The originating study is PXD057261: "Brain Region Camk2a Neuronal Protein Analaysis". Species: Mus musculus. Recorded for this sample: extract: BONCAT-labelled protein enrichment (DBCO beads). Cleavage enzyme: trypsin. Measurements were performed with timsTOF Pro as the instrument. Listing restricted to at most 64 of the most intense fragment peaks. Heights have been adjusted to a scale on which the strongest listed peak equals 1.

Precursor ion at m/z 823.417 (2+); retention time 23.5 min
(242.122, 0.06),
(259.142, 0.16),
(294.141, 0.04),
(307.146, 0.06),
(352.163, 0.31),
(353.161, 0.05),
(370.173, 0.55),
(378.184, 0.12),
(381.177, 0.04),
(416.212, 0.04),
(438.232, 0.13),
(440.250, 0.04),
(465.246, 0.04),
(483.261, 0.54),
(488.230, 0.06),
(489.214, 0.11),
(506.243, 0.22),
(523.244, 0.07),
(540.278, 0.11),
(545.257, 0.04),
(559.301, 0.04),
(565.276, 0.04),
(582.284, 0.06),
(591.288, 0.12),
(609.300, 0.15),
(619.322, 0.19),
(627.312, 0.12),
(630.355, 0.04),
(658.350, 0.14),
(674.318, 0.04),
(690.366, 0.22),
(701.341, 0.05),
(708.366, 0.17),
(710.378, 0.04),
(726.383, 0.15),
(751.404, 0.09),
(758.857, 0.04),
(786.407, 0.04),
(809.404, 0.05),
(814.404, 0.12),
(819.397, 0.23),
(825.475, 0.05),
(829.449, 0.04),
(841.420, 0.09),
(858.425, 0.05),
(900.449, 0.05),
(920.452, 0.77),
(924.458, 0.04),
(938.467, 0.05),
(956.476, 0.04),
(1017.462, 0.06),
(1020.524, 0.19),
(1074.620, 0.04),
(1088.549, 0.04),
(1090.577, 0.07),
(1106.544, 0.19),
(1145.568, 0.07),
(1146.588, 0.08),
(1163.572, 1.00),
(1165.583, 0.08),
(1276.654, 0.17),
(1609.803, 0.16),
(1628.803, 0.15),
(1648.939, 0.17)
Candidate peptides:
* (+27.99)-VNQIGSVTEAIQAC(+57.02)K	fairly high
Intensity explained: 70%
Cleavages seen: 11 of 14
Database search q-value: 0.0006
Organism: Mus musculus
Observed mass: 1644.819 Da
Fragment annotation: y2 +C(+57.02)K = 307.15; y3 +A = 378.18; y4 +Q = 506.24; y5 +I = 619.32; y6 +A = 690.37; y7 +E = 819.40; y8 +T = 920.45; y10 +SV = 1106.54; y11 +G = 1163.57; y11++ = 582.28; y12 +I = 1276.65; b3 +(+27.99)-VNQ = 370.17; b4 +I = 483.26; b5 +G = 540.28; b6 +S = 627.31; b7 +V = 726.38; b9 +TE = 956.48; y4-H2O = 488.23; y4-NH3 = 489.21; y10-H2O = 1088.55; y10-NH3++ = 545.26; y11-H2O = 1145.57; b3-H2O = 352.16; b4-H2O = 465.25; b5-NH3 = 523.24; b6-H2O = 609.30; b7-H2O = 708.37; b8-H2O = 809.40; b9-H2O = 938.47; precursor-H2O++ = 814.40